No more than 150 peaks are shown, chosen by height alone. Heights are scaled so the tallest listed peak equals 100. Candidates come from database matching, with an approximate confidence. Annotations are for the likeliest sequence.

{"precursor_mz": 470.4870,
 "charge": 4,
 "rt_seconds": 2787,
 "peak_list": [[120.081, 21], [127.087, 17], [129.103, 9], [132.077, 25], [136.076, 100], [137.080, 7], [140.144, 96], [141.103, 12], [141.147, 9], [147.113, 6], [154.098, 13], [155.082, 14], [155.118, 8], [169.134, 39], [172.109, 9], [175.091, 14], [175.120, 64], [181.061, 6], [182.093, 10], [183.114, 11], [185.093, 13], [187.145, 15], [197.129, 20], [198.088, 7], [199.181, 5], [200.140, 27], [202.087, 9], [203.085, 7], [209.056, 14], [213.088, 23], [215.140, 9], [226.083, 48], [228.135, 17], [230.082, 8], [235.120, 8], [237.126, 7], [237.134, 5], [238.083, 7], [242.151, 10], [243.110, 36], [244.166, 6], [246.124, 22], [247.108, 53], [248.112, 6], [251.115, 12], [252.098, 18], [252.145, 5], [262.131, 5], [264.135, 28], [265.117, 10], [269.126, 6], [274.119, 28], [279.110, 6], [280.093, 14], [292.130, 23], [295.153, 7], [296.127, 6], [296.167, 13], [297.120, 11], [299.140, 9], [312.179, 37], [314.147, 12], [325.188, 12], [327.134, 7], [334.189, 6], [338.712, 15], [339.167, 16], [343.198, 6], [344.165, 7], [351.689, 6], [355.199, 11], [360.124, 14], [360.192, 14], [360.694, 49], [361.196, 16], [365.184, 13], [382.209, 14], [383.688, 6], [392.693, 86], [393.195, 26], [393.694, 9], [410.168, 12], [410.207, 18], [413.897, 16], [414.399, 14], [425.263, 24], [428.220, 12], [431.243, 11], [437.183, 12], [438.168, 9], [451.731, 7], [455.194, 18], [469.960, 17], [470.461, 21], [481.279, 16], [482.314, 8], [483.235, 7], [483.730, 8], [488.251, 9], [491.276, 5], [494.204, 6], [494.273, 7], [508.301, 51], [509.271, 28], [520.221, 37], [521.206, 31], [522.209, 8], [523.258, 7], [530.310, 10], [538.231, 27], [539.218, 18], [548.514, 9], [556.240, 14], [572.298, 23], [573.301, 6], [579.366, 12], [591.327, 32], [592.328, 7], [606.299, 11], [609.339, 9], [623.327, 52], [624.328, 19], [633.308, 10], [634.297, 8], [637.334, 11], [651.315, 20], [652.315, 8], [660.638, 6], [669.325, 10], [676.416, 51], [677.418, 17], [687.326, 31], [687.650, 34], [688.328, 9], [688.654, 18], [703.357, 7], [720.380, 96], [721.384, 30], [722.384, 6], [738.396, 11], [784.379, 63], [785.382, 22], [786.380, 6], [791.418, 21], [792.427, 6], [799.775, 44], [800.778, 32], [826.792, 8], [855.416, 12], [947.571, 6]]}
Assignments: [(136.076, "immonium Y"), (137.080, "immonium Y isotope"), (175.120, "y1"), (262.131, "y6+++"), (264.135, "a2"), (274.119, "b2-H2O"), (292.130, "b2"), (295.153, "y2-NH3"), (312.179, "y2"), (314.147, "internal NQA"), (344.165, "y5++"), (360.124, "internal PDM(+15.99)"), (360.694, "y6-CH4SO++"), (361.196, "y6-CH4SO++ isotope"), (383.688, "y6-H2O++"), (392.693, "y6++"), (393.195, "y6++ isotope"), (393.694, "y6++ 2nd isotope"), (425.263, "y3"), (437.183, "b3-H2O"), (438.168, "b3-NH3"), (455.194, "b3"), (483.235, "y8-H2O++"), (483.730, "y8-NH3++"), (508.301, "y4-CH4SO"), (538.231, "b4-H2O"), (539.218, "b4-NH3"), (556.240, "b4"), (572.298, "y4"), (573.301, "y4 isotope"), (623.327, "y5-CH4SO"), (624.328, "y5-CH4SO isotope"), (651.315, "b5-H2O"), (652.315, "b5-H2O isotope"), (669.325, "b5"), (687.326, "y5"), (688.328, "y5 isotope"), (720.380, "y6-CH4SO"), (721.384, "y6-CH4SO isotope"), (722.384, "y6-CH4SO 2nd isotope"), (784.379, "y6"), (785.382, "y6 isotope"), (786.380, "y6 2nd isotope"), (791.418, "y7-CH4SO"), (792.427, "y7-CH4SO isotope"), (855.416, "y7")]
Possible peptides:
1. QYYTLLNQAPDM(+15.99)LHR [99%]
Formula: C83H127N23O25S
Theoretical neutral mass: 1877.9094 Da
Share of listed intensity explained: 42%
Bonds covered: 11 of 14
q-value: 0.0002
Organism: Homo sapiens
Probable second peptide in the scan: NLPPSGAVPVTGIPPHVVK, charge 4, m/z 470.53; its peaks: y1 147.113, b2 228.135, b3 325.188, b5 509.271, y5 579.366, b7 637.334, y6 676.416, y9 947.571

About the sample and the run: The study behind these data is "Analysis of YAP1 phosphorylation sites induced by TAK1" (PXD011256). Material from Homo sapiens was analysed. The protease here was trypsin. Spectra from LTQ Orbitrap Elite, fragmentation method HCD.